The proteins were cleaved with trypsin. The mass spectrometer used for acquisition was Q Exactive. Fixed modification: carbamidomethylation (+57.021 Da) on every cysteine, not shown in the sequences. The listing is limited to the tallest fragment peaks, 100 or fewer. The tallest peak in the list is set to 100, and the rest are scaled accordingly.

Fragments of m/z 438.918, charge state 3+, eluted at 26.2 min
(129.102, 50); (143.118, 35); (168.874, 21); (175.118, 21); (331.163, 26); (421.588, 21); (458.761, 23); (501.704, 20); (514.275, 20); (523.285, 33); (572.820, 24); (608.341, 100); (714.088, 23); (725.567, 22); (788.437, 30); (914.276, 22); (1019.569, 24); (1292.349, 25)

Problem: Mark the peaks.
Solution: 175.12 -> y1 +R; 788.44 -> y6; 458.76 -> y7^2 +K; 523.29 -> y8^2 +E; 572.82 -> y9^2 +V; 608.34 -> y10^2 +A; 514.28 -> y8-H2O^2; 143.12 -> a2

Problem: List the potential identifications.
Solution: VAVEKNKEIER
Reliability: confident, 99%
Alternative assignments: nothing close